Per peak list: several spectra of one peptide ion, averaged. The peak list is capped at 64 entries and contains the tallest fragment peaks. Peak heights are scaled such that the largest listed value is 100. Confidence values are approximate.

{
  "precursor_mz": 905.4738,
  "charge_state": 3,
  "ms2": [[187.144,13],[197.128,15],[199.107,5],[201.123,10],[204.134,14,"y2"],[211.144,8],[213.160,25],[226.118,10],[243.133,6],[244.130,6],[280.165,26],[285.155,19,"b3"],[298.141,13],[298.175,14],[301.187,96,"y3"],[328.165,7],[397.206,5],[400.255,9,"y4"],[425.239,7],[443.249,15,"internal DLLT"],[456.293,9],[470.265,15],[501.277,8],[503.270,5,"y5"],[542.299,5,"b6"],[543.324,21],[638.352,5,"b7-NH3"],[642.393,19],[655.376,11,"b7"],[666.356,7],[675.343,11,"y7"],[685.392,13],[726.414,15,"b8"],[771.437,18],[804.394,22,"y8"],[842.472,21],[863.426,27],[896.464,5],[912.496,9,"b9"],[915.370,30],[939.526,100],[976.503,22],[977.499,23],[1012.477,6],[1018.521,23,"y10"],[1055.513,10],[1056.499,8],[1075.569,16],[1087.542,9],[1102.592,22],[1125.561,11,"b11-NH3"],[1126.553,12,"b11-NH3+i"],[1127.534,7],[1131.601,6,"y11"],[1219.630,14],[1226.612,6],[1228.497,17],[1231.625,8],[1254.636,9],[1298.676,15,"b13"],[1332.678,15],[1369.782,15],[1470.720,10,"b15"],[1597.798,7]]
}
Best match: VGQVTGLAWTEVGGDLLTIETACVPGK
Assignment confidence: 0.99
Other candidates: none
Elemental formula: C120H196N30O39S
Calculated mass: 2713.3997 Da
Share of listed intensity explained: 32%
Taxon: Escherichia coli
Residues whose order the peaks leave open: V1-Q3, V4-G6, T10-G13, G14-D15, T18-I19, T21-A22, G26-K27

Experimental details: The material is from Escherichia coli. Tandem mass spectra were obtained by HCD.